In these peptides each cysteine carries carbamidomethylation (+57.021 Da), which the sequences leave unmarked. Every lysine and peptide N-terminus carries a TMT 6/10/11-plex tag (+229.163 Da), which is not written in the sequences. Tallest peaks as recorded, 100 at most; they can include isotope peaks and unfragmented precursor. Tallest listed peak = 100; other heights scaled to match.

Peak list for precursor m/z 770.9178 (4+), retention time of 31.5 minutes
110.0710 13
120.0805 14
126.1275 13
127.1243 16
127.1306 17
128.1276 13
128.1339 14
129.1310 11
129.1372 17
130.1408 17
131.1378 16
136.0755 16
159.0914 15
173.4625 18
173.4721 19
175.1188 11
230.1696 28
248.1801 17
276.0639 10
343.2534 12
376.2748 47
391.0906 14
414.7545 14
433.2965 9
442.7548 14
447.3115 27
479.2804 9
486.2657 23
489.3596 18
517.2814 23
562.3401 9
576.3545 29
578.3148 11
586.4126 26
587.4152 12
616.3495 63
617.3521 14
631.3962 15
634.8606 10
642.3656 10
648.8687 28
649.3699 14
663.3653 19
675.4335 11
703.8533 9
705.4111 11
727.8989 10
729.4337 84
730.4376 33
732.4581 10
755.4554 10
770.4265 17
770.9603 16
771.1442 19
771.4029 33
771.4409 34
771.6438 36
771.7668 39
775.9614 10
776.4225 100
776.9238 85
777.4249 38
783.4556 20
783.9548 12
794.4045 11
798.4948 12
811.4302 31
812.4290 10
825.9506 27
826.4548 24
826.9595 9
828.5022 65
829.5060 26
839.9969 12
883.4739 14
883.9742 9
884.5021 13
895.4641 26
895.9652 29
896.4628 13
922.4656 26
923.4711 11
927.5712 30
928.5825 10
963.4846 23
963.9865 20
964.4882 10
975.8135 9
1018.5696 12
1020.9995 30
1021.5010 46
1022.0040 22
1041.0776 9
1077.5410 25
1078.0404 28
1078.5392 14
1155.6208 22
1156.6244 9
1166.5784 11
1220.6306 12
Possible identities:
1) TADVIVVLDCDVPWIHTQCKPR	near certain, 99%
Modified residues: only the fixed ones
Elemental formula: C131[13C]8H224N34[15N]2O38S2
Theoretical neutral mass: 3079.6353 Da
Intensity explained: 55%
Source protein: Putative thiamin pyrophosphate binding protein (CTHT_0021400, G0S3I7)
Measured neutral mass: 3079.642 Da
Order taken from the database: T1-D3, T17-P21
Peak labels:
* 175.1188 = y1
* 1018.5696 = y6
* 1155.6208 = y7
* 578.3148 = y7++
* 634.8606 = y8++
* 727.8989 = y9++
* 776.4225 = y10++
* 825.9506 = y11++
* 883.4739 = y12++
* 963.4846 = y13++
* 1020.9995 = y14++
* 1077.5410 = y15++
* 517.2814 = b3
* 616.3495 = b4
* 729.4337 = b5
* 828.5022 = b6
* 927.5712 = b7
* 391.0906 = DCD internal
* 110.0710 = imm H
* 159.0914 = imm W
* 230.1696 = tag ion
* 126.1275 = tag reporter
* 127.1243 = tag reporter
* 127.1306 = tag reporter
* 128.1276 = tag reporter
* 128.1339 = tag reporter
* 129.1310 = tag reporter
* 129.1372 = tag reporter
* 130.1408 = tag reporter
* 131.1378 = tag reporter
* 617.3521 = b4 isotope
* 730.4376 = b5 isotope
* 776.9238 = y10++ isotope
* 777.4249 = y10++ 2nd isotope
* 826.4548 = y11++ isotope
* 826.9595 = y11++ 2nd isotope
* 829.5060 = b6 isotope
* 883.9742 = y12++ isotope
* 928.5825 = b7 isotope
* 963.9865 = y13++ isotope
* 964.4882 = y13++ 2nd isotope
* 1021.5010 = y14++ isotope
* 1022.0040 = y14++ 2nd isotope
* 1078.0404 = y15++ isotope
* 1078.5392 = y15++ 2nd isotope
* 1156.6244 = y7 isotope

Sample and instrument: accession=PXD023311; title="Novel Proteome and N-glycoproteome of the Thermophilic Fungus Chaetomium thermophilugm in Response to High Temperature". The material is from Thermochaetoides thermophila. Conditions of this sample: strain: CGMCC 3.17990; material: mycelium; medium: CCM medium; time: 3 days growth; temperature: 30, 50 and 55 °C mixed in one TMT set; fraction: 12. Protein cleavage by trypsin. Fragment spectra were generated by HCD and measured on Q Exactive Plus.